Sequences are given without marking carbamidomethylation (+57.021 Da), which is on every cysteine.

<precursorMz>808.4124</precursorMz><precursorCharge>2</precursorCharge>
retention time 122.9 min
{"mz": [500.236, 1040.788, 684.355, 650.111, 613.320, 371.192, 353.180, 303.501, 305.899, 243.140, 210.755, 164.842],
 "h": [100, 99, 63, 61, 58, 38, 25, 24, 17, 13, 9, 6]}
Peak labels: 500.236 [b(4)] | 684.355 [b(6)] | 613.320 [b(5)] | 371.192 [b(3)] | 353.180 [b(3)-H2O]
Candidate sequences:
#1 [Formyl]-ITQELAEIVGGAAATSG (0.40)
Measured neutral mass: 1614.810 Da

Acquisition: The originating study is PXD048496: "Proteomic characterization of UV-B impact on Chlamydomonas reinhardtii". Source species: Chlamydomonas reinhardtii. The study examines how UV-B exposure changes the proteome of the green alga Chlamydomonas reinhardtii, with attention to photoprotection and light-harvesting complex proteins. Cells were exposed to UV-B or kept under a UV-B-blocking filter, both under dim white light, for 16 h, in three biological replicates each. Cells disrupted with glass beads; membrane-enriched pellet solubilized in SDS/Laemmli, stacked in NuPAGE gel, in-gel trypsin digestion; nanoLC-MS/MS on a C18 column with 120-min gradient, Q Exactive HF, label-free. The sample: material: cells, membrane-enriched pellet; treatment: UV-B; time: 16 h; medium: High Salt Medium. Digested with trypsin. Note that the instrument was Q Exactive HF.